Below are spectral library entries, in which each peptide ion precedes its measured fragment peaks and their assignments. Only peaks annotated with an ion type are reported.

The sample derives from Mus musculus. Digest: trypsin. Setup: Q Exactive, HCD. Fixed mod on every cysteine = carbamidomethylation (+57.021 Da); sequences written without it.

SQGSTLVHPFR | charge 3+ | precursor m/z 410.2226
655.369 = 0.087 y5
556.298 = 0.183 y4
419.241 = 0.251 y3
278.653 = 0.043 y4++
237.135 = 0.059 VH internal
216.099 = 0.052 b2
209.140 = 0.027 VH-CO internal
175.119 = 0.196 y1
158.093 = 0.021 y1-NH3
120.081 = 0.128 imm(F)
112.087 = 0.025 imm(R-NH3)
110.072 = 0.343 imm(H)
86.097 = 1.000 imm(L/I)
Confidence: almost certain, 99%

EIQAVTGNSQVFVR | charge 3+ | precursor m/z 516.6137
1008.532 = 0.115 y9 iso1
1007.537 = 0.113 y9
990.504 = 0.110 y9-NH3
906.478 = 0.167 y8
889.460 = 0.115 y8-NH3
888.467 = 0.074 y8-H2O
849.459 = 0.113 y7
735.414 = 0.290 y6
717.406 = 0.038 y6-H2O
648.382 = 0.289 y5
631.361 = 0.106 y5-NH3
541.299 = 0.072 b5
523.285 = 0.041 b5-H2O
520.325 = 1.000 y4
495.760 = 0.039 y9-NH3++
442.232 = 0.137 b4
424.219 = 0.271 b4-H2O
421.256 = 0.946 y3
404.231 = 0.036 y3-NH3
371.193 = 0.128 b3
360.152 = 0.118 TGNS internal
353.182 = 0.718 b3-H2O
299.172 = 0.080 QAV internal
274.188 = 0.148 y2
273.120 = 0.044 TGN internal
259.104 = 0.046 GNS internal
257.162 = 0.042 y2-NH3
247.145 = 0.048 VF internal
243.134 = 0.076 b2
242.150 = 0.103 IQ internal
225.123 = 0.161 b2-H2O
219.149 = 0.092 VF-CO internal
216.098 = 0.105 SQ internal
215.139 = 0.463 a2
201.124 = 0.125 VT internal
200.103 = 0.098 QA internal
175.119 = 0.346 y1
173.129 = 0.039 VT-CO internal
172.109 = 0.036 QA-CO internal
171.113 = 0.090 AV internal
159.077 = 0.083 TG internal
143.118 = 0.140 AV-CO internal
120.081 = 0.239 imm(F)
Confidence: almost certain, 99%

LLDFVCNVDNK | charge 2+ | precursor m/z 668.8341
1110.491 = 0.458 y9
995.462 = 0.065 y8
848.390 = 0.180 y7
749.324 = 0.332 y6
475.253 = 0.113 y4
376.184 = 0.155 y3
375.167 = 0.059 y6++
342.203 = 0.294 b3
261.156 = 0.131 y2
227.176 = 0.377 b2
199.181 = 1.000 a2
147.113 = 0.140 y1
133.043 = 0.172 imm(C(cam))
130.087 = 0.055 y1-NH3
129.102 = 0.228 y1-H2O
120.081 = 0.149 imm(F)
Confidence: almost certain, 99%

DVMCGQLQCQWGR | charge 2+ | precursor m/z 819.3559
1293.564 = 0.528 y10 iso1
1292.563 = 0.449 y10
1132.524 = 1.000 y9
947.449 = 0.975 y7
834.365 = 0.475 y6
706.312 = 0.380 y5
418.221 = 0.356 y3
232.141 = 0.447 y2
215.103 = 0.298 b2
187.107 = 0.219 a2
Confidence: almost certain, 99%

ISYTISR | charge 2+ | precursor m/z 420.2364
726.379 = 0.102 y6
639.346 = 0.084 y5
476.284 = 0.070 y4
375.237 = 0.035 y3
245.126 = 0.029 y2-NH3
201.123 = 0.060 b2
175.120 = 0.127 y1
173.129 = 0.101 a2
158.093 = 0.024 y1-NH3
136.076 = 0.197 imm(Y)
86.097 = 1.000 imm(L/I)
74.061 = 0.020 imm(T)
Confidence: almost certain, 98%